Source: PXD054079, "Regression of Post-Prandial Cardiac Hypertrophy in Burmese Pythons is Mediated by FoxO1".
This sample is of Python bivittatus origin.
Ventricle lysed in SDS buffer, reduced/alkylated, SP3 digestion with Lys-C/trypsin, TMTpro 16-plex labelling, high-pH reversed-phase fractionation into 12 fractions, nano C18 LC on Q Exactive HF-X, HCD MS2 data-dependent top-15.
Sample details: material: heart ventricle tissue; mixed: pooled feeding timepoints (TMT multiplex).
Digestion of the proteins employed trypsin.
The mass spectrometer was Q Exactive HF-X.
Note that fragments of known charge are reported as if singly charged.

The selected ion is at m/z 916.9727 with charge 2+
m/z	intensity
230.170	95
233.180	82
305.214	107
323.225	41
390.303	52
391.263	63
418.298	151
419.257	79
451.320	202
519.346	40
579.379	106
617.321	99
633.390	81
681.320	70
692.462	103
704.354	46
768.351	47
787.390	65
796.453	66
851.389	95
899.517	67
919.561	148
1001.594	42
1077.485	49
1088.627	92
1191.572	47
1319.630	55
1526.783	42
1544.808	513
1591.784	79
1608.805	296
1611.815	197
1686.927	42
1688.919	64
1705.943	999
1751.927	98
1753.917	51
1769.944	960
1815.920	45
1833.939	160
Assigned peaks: y1 +K[TMTpro] (451.320), y2 +Q (579.379), y3 +L (692.462), b1 +[TMTpro]-N (419.257), b3 +M[Oxidation]D (681.320), b4 +S (768.351), y6-CH4SO (1001.594), y7-CH4SO (1088.627), b3-CH4SO (617.321), b4-CH4SO (704.354), b5-CH4SO (851.389), b7-CH4SO (1077.485), a1 (391.263), cleaved tag (305.214)
Top candidate: [TMTpro]-NM[Oxidation]DSM[Oxidation]PELQK[TMTpro] [fairly confident, 90%]
Calculated monoisotopic mass: 1831.9305 Da | Cleavages seen: 6 of 9 | From protein: ATP-dependent helicase RENT1 (UPF1, A0A9F5IYI9) | Location: 541-550 | Protein's organism: Python bivittatus | Order not shown by the fragments: M2-D3, M5-E7